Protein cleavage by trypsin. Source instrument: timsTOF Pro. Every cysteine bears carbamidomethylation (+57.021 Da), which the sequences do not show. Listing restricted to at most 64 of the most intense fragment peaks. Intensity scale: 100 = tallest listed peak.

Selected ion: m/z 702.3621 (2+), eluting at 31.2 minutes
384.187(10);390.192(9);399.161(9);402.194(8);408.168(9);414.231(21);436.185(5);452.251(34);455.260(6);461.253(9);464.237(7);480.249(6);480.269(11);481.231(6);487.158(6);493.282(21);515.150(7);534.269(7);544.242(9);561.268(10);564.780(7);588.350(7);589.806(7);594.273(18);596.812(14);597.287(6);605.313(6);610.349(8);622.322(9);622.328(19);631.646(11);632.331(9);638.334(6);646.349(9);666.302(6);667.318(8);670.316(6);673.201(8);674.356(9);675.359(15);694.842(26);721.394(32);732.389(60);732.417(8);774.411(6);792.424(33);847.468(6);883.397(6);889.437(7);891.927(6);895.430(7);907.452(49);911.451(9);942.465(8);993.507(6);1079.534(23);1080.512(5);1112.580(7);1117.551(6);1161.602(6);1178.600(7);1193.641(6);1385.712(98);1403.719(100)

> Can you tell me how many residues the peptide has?
13 residues in total.

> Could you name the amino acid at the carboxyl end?
Residue: lysine (K).

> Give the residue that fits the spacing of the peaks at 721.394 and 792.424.
The interval measures 71.030 and matches alanine (A), residue mass 71.037.

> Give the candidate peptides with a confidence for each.
- QPTGIDAVEFAQK 99%

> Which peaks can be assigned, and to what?
493.28 [y4], 622.32 [y5], 721.39 [y6], 792.42 [y7], 907.45 [y8], 1178.60 [y11], 589.81 [y11^2], 638.33 [y12^2], 384.19 [b4], 911.45 [b9], 774.41 [y7-H2O], 889.44 [y8-H2O], 480.25 [b5-NH3], 666.30 [b7-NH3], 1403.72 [precursor]

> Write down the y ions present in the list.
y4, y5, y6, y7, y8, y11 and y12.